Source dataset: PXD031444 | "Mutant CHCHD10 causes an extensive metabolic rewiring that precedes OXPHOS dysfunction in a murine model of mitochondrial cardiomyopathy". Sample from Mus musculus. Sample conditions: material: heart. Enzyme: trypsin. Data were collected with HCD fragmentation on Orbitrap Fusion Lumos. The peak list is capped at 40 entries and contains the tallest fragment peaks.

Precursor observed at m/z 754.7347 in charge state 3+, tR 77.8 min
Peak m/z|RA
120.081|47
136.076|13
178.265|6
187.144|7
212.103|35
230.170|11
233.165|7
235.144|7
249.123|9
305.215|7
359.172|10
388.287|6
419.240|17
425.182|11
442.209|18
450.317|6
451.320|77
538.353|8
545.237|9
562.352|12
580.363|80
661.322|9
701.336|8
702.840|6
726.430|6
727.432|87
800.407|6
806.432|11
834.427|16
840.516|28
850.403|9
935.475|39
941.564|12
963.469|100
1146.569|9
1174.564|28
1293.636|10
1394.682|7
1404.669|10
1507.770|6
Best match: YVRPGGGFEPNFTLFEK(tmtpro) - 99%
Modified residues: a TMTpro tag on K17
Chemical formula: C101[13C]7H157N23[15N]2O28
Explained intensity: 84%
Bonds covered: 9 of 16
Neutral mass: 2261.182 Da
Residues the ladder does not order: Y1-R3, P4-F8, P10-N11
Peak labels: 451.32 [y1] | 580.36 [y2] | 727.43 [y3] | 840.52 [y4] | 941.56 [y5] | 419.24 [b3] | 834.43 [b8] | 963.47 [b9] | 1174.56 [b11] | 661.32 [b12++] | 562.35 [y2-H2O] | 1404.67 [b13-H2O] | 702.84 [b13-H2O++] | 235.14 [a2] | 806.43 [a8] | 935.48 [a9] | 1146.57 [a11] | 212.10 [PN internal] | 249.12 [FT internal] | 359.17 [PNF internal] | 545.24 [PGGGFE internal] | 120.08 [imm. F] | 136.08 [imm. Y] | 305.22 [tag ion]